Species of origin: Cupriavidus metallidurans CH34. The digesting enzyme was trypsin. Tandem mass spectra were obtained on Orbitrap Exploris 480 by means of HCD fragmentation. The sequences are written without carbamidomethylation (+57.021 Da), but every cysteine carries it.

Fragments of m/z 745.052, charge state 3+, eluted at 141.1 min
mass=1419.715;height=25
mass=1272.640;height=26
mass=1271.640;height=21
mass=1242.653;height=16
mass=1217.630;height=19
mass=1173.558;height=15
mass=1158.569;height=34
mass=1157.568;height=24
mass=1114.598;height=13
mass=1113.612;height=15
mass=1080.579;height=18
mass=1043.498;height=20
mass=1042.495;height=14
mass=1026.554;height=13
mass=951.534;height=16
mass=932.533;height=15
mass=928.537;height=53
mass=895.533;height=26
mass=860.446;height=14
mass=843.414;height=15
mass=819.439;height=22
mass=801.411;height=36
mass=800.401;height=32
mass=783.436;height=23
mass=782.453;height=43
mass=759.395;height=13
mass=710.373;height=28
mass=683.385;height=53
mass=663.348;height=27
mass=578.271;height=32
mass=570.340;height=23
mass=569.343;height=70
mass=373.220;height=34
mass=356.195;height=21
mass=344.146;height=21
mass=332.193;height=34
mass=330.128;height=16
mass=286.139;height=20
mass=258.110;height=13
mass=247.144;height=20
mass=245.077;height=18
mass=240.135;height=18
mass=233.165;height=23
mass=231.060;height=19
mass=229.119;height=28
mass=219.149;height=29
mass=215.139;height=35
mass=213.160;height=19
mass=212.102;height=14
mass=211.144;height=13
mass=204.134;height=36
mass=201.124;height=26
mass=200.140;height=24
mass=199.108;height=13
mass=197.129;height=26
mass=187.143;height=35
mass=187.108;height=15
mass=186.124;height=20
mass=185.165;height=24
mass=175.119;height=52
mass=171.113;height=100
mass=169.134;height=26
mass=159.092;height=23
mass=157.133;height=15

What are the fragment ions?
m/z 175.119: y1
m/z 187.143: a2
m/z 197.129: b2-H2O
m/z 215.139: b2
m/z 356.195: y3-NH3
m/z 373.220: y3
m/z 569.343: y5
m/z 683.385: y6
m/z 782.453: y7
m/z 895.533: y8
m/z 1113.612: y10
m/z 1242.653: y11

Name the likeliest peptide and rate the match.
- LTITATQMMESMIVNPVPTR [99%]

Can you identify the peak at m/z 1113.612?
At m/z 1113.612 the ion is y10, which denotes the last 10 residues (SMIVNPVPTR), charge 1+.

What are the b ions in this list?
b2.